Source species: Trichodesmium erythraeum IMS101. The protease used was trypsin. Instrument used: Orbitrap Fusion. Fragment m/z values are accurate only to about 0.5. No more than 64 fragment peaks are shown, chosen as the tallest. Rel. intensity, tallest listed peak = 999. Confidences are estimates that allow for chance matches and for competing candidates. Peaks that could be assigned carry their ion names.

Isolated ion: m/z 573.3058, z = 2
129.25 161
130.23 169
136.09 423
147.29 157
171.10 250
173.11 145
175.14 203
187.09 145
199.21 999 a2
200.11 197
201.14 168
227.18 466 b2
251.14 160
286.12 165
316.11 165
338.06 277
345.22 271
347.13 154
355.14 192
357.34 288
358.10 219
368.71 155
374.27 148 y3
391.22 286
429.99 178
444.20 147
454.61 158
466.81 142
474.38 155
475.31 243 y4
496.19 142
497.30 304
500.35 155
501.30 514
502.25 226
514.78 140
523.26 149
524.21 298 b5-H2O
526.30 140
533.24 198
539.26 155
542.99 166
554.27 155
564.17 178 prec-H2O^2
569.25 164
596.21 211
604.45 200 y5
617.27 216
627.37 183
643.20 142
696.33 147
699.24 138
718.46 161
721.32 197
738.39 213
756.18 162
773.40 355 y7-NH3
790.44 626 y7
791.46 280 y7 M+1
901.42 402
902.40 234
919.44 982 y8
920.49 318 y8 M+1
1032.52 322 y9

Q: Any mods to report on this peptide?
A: No, none to report.

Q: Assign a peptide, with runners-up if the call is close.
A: ILEGEETNLK 99%